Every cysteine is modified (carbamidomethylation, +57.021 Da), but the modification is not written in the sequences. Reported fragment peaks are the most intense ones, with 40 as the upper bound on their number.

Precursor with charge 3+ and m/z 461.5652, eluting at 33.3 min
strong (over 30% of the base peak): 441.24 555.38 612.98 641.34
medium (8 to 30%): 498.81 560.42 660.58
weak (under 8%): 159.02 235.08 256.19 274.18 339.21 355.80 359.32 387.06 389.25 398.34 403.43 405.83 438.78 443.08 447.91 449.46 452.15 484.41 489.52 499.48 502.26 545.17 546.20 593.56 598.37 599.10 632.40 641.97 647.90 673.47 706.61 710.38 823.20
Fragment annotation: 612.98 [y10++], 641.34 [y11++], 441.24 [y7++], 555.38 [y9++], 498.81 [y8++], 560.42 [y4+], 274.18 [b3+], 502.26 [b5+], 673.47 [y5+], 405.83 [y6++], 355.80 [b7++], 438.78 [b9-H2O++], 710.38 [b7+], 447.91 [b9++]
Candidates, best first:
1) TGDLDAHIAWQR - 0.99
Modified residues: none
Elemental formula: C60H91N19O19
Measured neutral mass: 1381.674 Da

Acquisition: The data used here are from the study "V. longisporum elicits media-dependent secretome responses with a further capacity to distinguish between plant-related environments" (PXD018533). The sample comes from Verticillium longisporum. Recorded for this sample: strain: Vl43; material: culture supernatant (exoproteome); medium: simulated xylem medium; time: 4 days in test medium after 4 days pre-culture. Proteolysis: trypsin. Which instrument and fragmentation? LTQ Orbitrap Velos and CID. The fragment scans are low resolution (about ±0.5 m/z).